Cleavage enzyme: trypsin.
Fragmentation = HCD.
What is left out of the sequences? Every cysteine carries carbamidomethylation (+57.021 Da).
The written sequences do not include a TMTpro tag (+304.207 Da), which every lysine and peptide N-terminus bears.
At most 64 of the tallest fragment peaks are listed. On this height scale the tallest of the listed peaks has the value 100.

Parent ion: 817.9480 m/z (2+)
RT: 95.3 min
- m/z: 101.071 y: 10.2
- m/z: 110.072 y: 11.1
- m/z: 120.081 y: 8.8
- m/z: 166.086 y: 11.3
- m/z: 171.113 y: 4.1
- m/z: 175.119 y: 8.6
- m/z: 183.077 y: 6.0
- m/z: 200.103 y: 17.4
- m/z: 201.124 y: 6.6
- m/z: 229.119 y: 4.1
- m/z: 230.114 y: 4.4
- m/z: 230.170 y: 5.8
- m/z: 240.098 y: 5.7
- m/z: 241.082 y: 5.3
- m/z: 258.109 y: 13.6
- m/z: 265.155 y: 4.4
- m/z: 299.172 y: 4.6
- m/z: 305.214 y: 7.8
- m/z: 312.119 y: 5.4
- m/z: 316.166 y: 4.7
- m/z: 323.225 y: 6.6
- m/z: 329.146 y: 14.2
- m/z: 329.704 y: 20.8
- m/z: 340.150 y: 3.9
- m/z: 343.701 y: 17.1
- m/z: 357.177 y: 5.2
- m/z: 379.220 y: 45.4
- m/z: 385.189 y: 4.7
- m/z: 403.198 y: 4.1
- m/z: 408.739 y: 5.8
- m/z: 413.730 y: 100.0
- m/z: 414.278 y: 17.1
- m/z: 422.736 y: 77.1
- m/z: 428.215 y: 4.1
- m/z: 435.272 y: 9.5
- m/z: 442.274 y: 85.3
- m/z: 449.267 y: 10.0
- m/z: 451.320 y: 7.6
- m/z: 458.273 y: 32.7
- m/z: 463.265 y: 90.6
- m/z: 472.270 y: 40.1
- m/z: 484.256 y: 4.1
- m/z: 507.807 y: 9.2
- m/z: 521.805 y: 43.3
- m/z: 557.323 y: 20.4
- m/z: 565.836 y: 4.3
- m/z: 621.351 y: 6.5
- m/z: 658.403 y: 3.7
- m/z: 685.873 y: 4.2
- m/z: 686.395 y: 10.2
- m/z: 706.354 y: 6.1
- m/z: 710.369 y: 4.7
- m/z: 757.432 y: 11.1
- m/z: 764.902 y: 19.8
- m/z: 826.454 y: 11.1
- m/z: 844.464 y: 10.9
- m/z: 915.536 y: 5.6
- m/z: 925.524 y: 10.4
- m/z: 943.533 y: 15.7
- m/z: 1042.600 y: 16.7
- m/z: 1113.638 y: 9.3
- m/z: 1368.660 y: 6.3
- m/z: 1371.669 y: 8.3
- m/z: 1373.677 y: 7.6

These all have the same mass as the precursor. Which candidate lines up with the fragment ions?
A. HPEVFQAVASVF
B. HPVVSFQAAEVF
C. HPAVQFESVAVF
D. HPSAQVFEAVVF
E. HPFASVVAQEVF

E fits best. Count of matched b and y ions: 4 for A, 5 for B, 4 for C, 4 for D and 14 for E.

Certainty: 99%
Fragment matches:
y1: 166.09
y2: 265.16
b1: 442.27
b3: 686.40
b4: 757.43
b5: 844.46
b6: 943.53
b6++: 472.27
b7: 1042.60
b7++: 521.81
b8: 1113.64
b8++: 557.32
b9++: 621.35
b10++: 685.87
b5-H2O: 826.45
b6-H2O: 925.52
b6-H2O++: 463.27
a1: 414.28
a3: 658.40
a6: 915.54
internal VA: 171.11
internal AQ: 200.10
internal EV-CO: 201.12
internal EV: 229.12
internal QE-CO: 230.11
internal QE-H2O: 240.10
internal QE: 258.11
internal VAQ: 299.17
internal PFA: 316.17
internal AQE: 329.15
internal QEV: 357.18
internal PFAS: 403.20
internal VAQE: 428.22
imm Q: 101.07
imm H: 110.07
imm F: 120.08
tag ion: 305.21